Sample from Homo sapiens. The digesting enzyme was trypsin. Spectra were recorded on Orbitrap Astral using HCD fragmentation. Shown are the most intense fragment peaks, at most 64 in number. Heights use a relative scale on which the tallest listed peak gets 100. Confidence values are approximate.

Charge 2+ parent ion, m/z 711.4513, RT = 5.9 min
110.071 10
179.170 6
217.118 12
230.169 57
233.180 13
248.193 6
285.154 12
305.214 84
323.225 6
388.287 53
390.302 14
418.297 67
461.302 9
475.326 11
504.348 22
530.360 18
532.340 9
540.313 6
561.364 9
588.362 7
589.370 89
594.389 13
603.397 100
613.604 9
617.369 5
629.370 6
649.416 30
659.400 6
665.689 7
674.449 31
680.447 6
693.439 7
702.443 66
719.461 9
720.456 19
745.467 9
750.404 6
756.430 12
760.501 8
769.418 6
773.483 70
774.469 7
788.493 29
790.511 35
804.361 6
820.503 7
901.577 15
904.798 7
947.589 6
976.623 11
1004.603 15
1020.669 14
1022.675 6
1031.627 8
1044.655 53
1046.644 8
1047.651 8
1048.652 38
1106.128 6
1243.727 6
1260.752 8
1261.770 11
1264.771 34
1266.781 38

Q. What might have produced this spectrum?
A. [TMTpro]-LGNLAK[TMTpro]PT, 98%

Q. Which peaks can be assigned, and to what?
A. 217.118 y2; 285.154 int(GNL); 305.214 tag ion; 390.302 a1; 418.297 b1; 561.364 a3; 589.370 b3; 594.389 b6-H2O++; 603.397 b6++; 649.416 y3; 674.449 a4; 702.443 b4; 720.456 y4; 773.483 b5; 947.589 y6; 1004.603 y7

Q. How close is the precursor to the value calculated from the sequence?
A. Error in ppm: -1.3 (calculated m/z 711.4522).